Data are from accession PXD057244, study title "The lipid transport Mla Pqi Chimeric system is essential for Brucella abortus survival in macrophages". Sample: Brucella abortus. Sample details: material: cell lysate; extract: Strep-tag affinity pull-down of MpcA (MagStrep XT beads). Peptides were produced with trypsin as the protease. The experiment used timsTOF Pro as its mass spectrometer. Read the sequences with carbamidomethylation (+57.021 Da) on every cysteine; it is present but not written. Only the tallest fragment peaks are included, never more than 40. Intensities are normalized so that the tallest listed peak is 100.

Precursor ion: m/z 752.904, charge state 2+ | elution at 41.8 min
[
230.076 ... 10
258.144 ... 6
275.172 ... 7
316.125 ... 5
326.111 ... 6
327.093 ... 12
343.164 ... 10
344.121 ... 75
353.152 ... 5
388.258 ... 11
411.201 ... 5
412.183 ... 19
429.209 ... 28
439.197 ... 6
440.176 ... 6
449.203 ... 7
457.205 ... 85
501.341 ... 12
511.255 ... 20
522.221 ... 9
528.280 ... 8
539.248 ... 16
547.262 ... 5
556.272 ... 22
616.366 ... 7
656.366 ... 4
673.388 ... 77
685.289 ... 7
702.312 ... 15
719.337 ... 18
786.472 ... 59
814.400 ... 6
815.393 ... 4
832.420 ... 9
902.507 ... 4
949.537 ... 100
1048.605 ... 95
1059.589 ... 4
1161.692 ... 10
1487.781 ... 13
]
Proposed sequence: NDNIVYIGDLIQK - 99%
PTMs: none
Elemental formula: C67H109N17O22
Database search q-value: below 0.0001
Organism: Brucella abortus
Order not shown by the fragments: N1-D2, Q12-K13
Peak identities: [(275.17, "y2"), (388.26, "y3"), (501.34, "y4"), (616.37, "y5"), (673.39, "y6"), (786.47, "y7"), (949.54, "y8"), (1048.61, "y9"), (1161.69, "y10"), (230.08, "b2"), (344.12, "b3"), (457.21, "b4"), (556.27, "b5"), (719.34, "b6"), (832.42, "b7"), (258.14, "y2-NH3"), (656.37, "y6-NH3"), (326.11, "b3-H2O"), (327.09, "b3-NH3"), (439.20, "b4-H2O"), (440.18, "b4-NH3"), (539.25, "b5-NH3"), (702.31, "b6-NH3"), (815.39, "b7-NH3"), (316.13, "a3"), (429.21, "a4"), (528.28, "a5"), (343.16, "internal-DNI"), (449.20, "internal-YIGD")]